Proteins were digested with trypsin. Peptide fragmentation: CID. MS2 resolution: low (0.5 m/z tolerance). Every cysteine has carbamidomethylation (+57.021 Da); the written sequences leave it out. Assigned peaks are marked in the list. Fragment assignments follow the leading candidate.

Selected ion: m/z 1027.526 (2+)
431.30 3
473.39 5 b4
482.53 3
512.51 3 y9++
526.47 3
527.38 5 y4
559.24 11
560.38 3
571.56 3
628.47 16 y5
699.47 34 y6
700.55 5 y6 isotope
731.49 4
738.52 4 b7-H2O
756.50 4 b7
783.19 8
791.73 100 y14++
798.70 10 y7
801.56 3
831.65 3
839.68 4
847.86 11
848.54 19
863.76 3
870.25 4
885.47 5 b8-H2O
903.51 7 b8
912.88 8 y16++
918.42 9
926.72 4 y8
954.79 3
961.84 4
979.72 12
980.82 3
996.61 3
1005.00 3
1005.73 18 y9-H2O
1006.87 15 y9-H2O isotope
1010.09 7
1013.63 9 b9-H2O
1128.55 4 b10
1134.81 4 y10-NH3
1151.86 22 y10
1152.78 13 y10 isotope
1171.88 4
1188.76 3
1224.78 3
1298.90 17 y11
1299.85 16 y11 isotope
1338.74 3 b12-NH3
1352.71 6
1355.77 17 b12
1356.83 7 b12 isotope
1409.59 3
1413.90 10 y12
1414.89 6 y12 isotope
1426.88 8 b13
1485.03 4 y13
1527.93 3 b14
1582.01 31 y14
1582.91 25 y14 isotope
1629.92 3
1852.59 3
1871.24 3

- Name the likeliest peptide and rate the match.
  TEELPADFQPQVATTQLR[Label:13C(6)15N(4)]
Reliability: almost certain

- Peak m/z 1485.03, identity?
  The ion y13 accounts for m/z 1485.03: the last 13 residues (ADFQPQVATTQLR), charge 1+.

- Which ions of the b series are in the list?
  b4, b7, b8, b10, b12, b13 and b14.

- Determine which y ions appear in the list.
  y4, y5, y6, y7, y8, y9, y10, y11, y12, y13, y14 and y16.

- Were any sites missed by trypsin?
  Zero.